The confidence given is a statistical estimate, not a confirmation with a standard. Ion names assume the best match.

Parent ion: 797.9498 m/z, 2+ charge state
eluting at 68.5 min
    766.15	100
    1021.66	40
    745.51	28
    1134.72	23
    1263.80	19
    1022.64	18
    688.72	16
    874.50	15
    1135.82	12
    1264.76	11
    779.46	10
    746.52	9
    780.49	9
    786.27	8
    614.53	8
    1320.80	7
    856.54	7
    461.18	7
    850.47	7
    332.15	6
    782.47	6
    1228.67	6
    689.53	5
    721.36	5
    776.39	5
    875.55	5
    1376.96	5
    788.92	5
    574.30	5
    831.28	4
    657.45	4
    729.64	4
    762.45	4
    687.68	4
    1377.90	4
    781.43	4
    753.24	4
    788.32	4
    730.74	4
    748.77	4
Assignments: y6 (745.51), y7 +E (874.50), y8 +F (1021.66), y9 +L (1134.72), y10 +E (1263.80), y11 +L (1376.96), b3 +M[Oxidation]AL (332.15), b4 +E (461.18), b5 +L (574.30), b6 +F (721.36), b7 +E (850.47), b11 (1320.80), y7-H2O (856.54), precursor-H2O^2 (788.92), y6 iso1 (746.52), y7 iso1 (875.55), y8 iso1 (1022.64), y9 iso1 (1135.82), y10 iso1 (1264.76), y11 iso1 (1377.90)
Match: M[Oxidation]ALELFEPFIIKK (0.99)
PTMs: oxidation on M1
Share of listed intensity explained: 53%
Backbone bonds with an ion: 7 of 12
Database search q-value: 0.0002
Residues whose order the peaks leave open: M1-A2, P8-I11

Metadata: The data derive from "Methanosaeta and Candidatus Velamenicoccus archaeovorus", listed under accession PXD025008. The sample: run type: fraction series; organism: Methanosaeta and Candidatus Velamenicoccus archaeovorus (enrichment culture); material: cells; medium: methanogenic medium with limonene as carbon source; extract: 10 000 S pellet (10kS cells); fraction: gel slice 01. Cleaved with trypsin. Data were collected with CID fragmentation on LTQ Orbitrap Velos. Fragment masses are of low resolution, good to about 0.5 m/z.